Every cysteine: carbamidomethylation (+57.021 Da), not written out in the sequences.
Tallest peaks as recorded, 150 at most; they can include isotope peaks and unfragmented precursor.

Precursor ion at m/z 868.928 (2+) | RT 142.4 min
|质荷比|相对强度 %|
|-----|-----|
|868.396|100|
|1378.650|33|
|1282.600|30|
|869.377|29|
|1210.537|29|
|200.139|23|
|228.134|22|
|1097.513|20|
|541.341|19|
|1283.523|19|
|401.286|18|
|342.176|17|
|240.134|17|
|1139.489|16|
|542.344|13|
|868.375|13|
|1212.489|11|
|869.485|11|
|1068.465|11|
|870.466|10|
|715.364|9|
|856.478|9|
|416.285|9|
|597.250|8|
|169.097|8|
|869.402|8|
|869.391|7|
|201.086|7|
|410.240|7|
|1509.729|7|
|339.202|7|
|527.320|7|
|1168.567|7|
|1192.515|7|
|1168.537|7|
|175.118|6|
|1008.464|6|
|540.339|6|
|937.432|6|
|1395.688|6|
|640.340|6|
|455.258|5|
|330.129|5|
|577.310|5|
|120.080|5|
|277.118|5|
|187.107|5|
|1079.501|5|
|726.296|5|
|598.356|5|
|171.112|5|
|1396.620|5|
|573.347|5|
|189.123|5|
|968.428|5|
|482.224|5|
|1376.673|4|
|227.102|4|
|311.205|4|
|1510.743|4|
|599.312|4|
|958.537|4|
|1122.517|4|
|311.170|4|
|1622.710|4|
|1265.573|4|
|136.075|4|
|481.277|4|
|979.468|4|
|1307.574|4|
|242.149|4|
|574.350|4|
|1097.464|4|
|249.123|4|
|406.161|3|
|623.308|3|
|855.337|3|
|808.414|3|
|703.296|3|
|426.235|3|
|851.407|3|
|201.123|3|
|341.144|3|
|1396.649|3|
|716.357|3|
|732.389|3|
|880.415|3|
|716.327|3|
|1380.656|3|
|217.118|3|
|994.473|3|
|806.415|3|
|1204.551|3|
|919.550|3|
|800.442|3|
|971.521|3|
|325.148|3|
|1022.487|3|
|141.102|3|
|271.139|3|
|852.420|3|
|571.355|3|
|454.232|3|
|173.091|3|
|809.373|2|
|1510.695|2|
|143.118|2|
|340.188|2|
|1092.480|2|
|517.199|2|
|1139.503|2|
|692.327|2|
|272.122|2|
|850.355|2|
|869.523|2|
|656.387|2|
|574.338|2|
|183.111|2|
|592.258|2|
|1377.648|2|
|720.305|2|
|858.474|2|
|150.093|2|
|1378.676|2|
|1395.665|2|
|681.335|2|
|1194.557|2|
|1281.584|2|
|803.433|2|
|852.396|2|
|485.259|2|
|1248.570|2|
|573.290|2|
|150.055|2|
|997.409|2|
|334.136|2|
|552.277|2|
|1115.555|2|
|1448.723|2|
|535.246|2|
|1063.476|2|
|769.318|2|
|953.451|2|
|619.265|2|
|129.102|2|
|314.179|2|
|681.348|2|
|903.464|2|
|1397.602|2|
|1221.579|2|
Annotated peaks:
200.139: a2
228.134: b2
271.139: y3-H2O
272.122: y3-NH3
314.179: a3
325.148: b3-NH3
342.176: b3
455.258: b4
552.277: b5-NH3
623.308: b6-NH3
640.340: b6
715.364: y7
716.357: b14-NH3++
953.451: y9
1022.487: b10
1079.501: y11-H2O
1097.513: y11
1168.567: y12
1265.573: y13-NH3
1282.600: y13
1377.648: y14-H2O
1378.650: y14-NH3
1395.688: y14
1448.723: b14
1509.729: y15
1510.743: y15 M+1
Peptide call: NINLNAGSTHPESLQAA
Chance of being right: 80%
Alternative assignments: something unlisted 20%
Neutral mass: 1735.841 Da

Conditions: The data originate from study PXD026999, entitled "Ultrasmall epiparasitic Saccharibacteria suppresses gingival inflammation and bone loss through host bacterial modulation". The sample was taken from Schaalia odontolytica. Sample details: material: cell wall; medium: brain heart infusion (BHI) broth; time: 24 h growth; extract: mutanolysin-released cell wall proteins. Enzymatic digestion was performed using trypsin. Recorded on Orbitrap Fusion.